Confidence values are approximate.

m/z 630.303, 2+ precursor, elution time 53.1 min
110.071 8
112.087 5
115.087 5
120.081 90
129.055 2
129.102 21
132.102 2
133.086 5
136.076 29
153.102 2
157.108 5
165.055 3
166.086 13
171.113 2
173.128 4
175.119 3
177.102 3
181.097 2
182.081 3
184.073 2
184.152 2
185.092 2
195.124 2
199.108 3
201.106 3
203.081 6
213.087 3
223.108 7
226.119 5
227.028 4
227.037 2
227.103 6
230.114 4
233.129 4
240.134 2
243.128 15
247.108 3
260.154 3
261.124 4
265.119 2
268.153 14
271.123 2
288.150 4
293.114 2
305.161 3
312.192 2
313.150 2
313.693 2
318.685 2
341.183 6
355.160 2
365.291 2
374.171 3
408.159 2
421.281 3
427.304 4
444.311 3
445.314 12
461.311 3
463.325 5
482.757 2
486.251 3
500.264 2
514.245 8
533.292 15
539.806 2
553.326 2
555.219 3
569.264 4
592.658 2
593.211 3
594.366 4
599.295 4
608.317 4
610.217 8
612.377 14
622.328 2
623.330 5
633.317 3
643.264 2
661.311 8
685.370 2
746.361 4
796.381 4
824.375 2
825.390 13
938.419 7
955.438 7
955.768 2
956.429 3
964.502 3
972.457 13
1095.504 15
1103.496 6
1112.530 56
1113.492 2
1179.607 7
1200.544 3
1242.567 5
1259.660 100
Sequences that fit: {"RMPEFYNRF": 0.99}
Calculated mass: 1258.5917 Da
Backbone bonds with an ion: 7 of 8
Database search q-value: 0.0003
From protein: Argininosuccinate synthase (ASS1, P00966)
Location: 146-154
Interpreted peaks: 112.087 Imm-R-NH3; 120.081 Imm-F; 136.076 Imm-Y; 166.086 y1; 260.154 a2; 271.123 b2-NH3; 288.150 b2; 305.161 y2-NH3; 374.171 int PEF; 486.251 a4; 514.245 b4; 599.295 y4; 633.317 a5; 661.311 b5; 746.361 y5; 796.381 a6; 824.375 b6; 938.419 b7; 955.438 y7-NH3; 972.457 y7; 1103.496 y8

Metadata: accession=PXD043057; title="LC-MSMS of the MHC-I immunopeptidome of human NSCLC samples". The analysed material came from Homo sapiens. Conditions of this sample: material: lung tumor tissue; clinical group: non-small cell lung carcinoma; extract: MHC class I immunoprecipitation (W6/32), eluted peptides. Protease digestion: not performed. Instrument | orbitrap.